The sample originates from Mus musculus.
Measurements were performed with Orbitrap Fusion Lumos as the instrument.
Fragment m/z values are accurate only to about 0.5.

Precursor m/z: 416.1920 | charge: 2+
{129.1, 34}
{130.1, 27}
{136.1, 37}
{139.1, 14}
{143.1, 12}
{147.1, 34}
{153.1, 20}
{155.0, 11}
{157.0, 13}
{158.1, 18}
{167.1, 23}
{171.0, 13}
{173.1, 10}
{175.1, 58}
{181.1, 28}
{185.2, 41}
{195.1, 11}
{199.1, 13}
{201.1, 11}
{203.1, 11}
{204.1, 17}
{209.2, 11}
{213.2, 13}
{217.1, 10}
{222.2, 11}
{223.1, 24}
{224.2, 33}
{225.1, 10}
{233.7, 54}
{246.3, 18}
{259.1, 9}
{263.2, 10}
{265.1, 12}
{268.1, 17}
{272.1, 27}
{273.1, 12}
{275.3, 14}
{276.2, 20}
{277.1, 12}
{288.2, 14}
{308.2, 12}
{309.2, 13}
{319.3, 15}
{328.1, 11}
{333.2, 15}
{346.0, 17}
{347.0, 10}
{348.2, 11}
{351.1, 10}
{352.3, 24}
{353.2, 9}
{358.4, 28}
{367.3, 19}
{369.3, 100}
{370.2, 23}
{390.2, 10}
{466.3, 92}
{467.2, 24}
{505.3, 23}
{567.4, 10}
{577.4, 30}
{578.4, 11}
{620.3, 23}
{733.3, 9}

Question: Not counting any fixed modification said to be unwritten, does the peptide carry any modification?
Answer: The answer is yes: phosphorylation on S1.

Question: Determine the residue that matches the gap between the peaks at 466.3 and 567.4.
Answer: The gap equals 101.1 and corresponds to threonine (T), which has a residue mass of 101.0.

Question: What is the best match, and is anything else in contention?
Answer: S[Phospho]PTPPPR (good)

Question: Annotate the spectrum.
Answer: 167.1 b2-H3PO4; 175.1 y1; 233.7 y4²⁺; 265.1 b2; 268.1 b3-H3PO4; 272.1 y2; 348.2 b3-H2O; 367.3 precursor-H3PO4²⁺; 369.3 y3; 370.2 y3 iso1; 466.3 y4; 467.2 y4 iso1; 567.4 y5

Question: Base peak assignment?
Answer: The annotation at m/z 369.3 is y3, which stands for the last 3 residues (PPR), charge 1+.

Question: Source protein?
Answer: Serine/arginine repetitive matrix protein 1 (Srrm1, Q52KI8), residues 591 to 597.

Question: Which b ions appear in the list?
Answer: b2.